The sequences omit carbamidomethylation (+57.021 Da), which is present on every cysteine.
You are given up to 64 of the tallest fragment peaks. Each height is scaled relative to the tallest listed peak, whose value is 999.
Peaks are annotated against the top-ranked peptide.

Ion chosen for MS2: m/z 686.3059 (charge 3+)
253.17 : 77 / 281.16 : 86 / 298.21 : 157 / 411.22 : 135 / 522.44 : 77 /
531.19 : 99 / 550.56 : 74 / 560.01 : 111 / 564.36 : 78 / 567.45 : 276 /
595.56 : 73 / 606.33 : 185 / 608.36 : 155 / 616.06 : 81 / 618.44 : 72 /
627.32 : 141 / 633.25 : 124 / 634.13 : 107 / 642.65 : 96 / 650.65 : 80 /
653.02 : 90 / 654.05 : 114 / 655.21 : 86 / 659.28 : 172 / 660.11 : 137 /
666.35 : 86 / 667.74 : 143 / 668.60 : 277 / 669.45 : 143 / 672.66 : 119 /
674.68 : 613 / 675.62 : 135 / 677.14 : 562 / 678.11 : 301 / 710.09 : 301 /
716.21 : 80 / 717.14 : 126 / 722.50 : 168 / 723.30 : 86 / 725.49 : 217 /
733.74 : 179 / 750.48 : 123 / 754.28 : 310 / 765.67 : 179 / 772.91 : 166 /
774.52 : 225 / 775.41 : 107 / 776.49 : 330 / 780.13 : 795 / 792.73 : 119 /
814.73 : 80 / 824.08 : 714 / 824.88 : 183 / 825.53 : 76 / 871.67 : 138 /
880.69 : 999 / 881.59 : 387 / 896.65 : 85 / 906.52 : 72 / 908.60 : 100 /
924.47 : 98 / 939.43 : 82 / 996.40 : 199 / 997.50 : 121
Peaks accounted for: 608.36 [y(5)], 939.43 [y(8) +SED], 996.40 [y(9) +G], 567.45 [y(10)^2+ +H], 710.09 [y(13)^2+ +GID], 774.52 [y(14)^2+ +E], 824.08 [y(15)^2+ +V], 880.69 [y(16)^2+ +I], 633.25 [y(17)^3+ +H], 298.21 [b(2) +CH], 411.22 [b(3) +I], 924.47 [b(8)], 531.19 [b(9)^2+ +H], 560.01 [b(10)^2+ +G], 667.74 [b(12)^2+ +SE], 725.49 [b(13)^2+ +D], 906.52 [b(8)-H2O], 522.44 [b(9)-H2O^2+], 716.21 [b(13)-H2O^2+], 997.50 [y(9) iso1]
Call: CHIVEGIDHGSEDMQTTK [confident, 99%]
PTMs: only the fixed ones
Chemical formula: C83H133N25O32S2
Calculated monoisotopic mass: 2055.8990 Da
Mass error: -1.5 ppm
Bonds covered: 10 of 17
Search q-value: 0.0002
Order not shown by the fragments: G6-D8, S11-E12, M14-K18

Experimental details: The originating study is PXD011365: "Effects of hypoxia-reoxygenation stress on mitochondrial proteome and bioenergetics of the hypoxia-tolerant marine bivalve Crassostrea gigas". Sample organism: Magallana gigas. Sample details: material: gill mitochondria; extract: phosphoprotein-enriched mitochondrial proteins. Digestion of the proteins employed trypsin. Fragment m/z values are accurate only to about 0.5.